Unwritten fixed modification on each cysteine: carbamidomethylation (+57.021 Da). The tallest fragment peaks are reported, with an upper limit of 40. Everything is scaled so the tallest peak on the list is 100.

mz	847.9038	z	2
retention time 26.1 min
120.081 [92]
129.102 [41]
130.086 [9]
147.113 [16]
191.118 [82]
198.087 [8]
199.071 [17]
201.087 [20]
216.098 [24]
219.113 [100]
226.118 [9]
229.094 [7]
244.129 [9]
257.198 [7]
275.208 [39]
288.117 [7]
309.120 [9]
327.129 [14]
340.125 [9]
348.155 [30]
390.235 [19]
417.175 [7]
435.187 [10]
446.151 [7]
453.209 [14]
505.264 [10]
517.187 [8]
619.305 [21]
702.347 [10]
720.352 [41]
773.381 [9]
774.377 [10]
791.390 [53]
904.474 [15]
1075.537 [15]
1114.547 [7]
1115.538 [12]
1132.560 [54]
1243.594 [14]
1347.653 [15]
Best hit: FAESQGGNIATNDDKK
P(correct): 99%
Alternatives: n/a
Modifications: none | Precursor mass error: +1.4 ppm | Explained intensity: 90% | Bonds covered: 13 of 15 | Protein's organism: Treponema denticola | Measured neutral mass: 1693.793 Da
What each peak is: 120.08 = immonium F, 129.10 = y1-H2O, 130.09 = y1-NH3, 147.11 = y1, 191.12 = a2, 198.09 = int. SQ-H2O, 201.09 = int. AE, 216.10 = int. SQ, 219.11 = b2, 229.09 = int. GGN, 244.13 = int. DK, 257.20 = y2-H2O, 275.21 = y2, 288.12 = int. AES, 348.16 = b3, 390.24 = y3, 417.18 = b4-H2O, 435.19 = b4, 446.15 = int. TNDD, 505.26 = y4, 619.31 = y5, 702.35 = y6-H2O, 720.35 = y6, 773.38 = y7-H2O, 791.39 = y7, 904.47 = y8, 1075.54 = y10, 1114.55 = y11-H2O, 1115.54 = y11-NH3, 1132.56 = y11, 1243.59 = y12-NH3, 1347.65 = y13

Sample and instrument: Organism(s): Treponema denticola ATCC 35405. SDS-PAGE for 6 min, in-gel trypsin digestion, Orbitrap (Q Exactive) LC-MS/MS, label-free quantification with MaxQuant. Recorded for this sample: strain: ATCC 35405. The digestion used trypsin. MS used: Q Exactive.